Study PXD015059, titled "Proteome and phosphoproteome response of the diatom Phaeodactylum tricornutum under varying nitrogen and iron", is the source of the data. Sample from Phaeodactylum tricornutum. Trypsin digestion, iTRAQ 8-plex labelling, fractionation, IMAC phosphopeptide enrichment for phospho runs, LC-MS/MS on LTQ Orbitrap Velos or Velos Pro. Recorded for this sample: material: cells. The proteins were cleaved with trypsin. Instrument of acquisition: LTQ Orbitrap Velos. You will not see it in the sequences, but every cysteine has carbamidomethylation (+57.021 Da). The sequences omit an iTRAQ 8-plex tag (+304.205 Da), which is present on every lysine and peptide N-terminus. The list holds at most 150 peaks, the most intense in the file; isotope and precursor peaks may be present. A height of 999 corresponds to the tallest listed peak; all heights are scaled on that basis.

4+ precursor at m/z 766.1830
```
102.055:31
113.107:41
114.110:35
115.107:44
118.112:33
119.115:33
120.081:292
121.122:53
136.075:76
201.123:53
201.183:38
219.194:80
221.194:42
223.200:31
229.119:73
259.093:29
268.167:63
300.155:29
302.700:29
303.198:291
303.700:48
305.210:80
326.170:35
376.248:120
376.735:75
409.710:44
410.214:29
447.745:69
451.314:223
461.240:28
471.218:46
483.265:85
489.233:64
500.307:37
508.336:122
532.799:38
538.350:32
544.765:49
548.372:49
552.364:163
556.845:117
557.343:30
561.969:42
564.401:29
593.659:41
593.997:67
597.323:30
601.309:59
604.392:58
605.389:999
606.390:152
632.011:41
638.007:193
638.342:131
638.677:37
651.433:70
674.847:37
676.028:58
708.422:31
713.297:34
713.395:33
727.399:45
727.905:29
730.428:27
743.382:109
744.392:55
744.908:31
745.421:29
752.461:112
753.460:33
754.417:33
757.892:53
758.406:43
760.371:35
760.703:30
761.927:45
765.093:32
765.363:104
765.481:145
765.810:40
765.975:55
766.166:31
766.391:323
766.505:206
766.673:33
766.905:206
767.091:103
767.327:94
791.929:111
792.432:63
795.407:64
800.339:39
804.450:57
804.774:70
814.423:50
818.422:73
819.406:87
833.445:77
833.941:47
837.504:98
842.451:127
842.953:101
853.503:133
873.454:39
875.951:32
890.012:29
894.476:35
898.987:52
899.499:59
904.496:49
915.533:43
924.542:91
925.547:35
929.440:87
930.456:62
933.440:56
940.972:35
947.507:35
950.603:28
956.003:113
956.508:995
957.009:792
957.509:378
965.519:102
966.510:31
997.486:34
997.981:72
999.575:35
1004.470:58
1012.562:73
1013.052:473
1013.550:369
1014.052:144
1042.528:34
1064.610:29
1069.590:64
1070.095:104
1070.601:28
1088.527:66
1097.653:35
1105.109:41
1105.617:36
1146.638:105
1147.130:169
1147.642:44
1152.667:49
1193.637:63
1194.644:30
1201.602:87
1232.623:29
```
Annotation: 451.314 y(1) +K, 508.336 y(2) +G, 605.389 y(3) +P, 303.198 y(3)^2, 752.461 y(4) +F, 376.735 y(4)^2, 853.503 y(5) +T, 924.542 y(6) +A, 500.307 b(3)^2 +KFD, 556.845 b(4)^2 +L, 727.399 b(7)^2 +PED, 791.929 b(8)^2 +E, 842.451 b(9)^2 +T, 898.987 b(10)^2 +L, 956.508 b(11)^2 +D, 1013.052 b(12)^2 +I, 1069.590 b(13)^2 +L, 1105.109 b(14)^2 +A, 966.510 y(15)-H2O^2, 833.445 b(9)-H2O^2, 947.507 b(11)-H2O^2, 1146.638 b(15)-H2O^2, 1147.130 b(15)-NH3^2, 761.927 parent-NH3^4, 201.123 int DL-CO, 229.119 int DL, 326.170 int DLP, 102.055 Imm-E, 305.210 whole tag, 113.107 reporter ion, 114.110 reporter ion, 115.107 reporter ion, 118.112 reporter ion, 119.115 reporter ion, 121.122 reporter ion, 303.700 y(3)^2 13C, 557.343 b(4)^2 13C, 606.390 y(3) 13C, 727.905 b(7)^2 13C, 753.460 y(4) 13C, 792.432 b(8)^2 13C, 833.941 b(9)-H2O^2 13C, 842.953 b(9)^2 13C, 925.547 y(6) 13C, 957.009 b(11)^2 13C, 957.509 b(11)^2 13C2, 1013.550 b(12)^2 13C, 1014.052 b(12)^2 13C2, 1070.095 b(13)^2 13C, 1070.601 b(13)^2 13C2, 1105.617 b(14)^2 13C
ID: KFDLPEDETLDILATFPGK [99%]
Modifications: only the fixed ones
Mass error: -4.0 ppm
Bonds covered: 14 of 18
Source protein: isoleucine--tRNA ligase (PHATRDRAFT_17198, B7FRF4)
Location: 344-362
Species: Phaeodactylum tricornutum
Order not shown by the fragments: K1-D3, P5-D7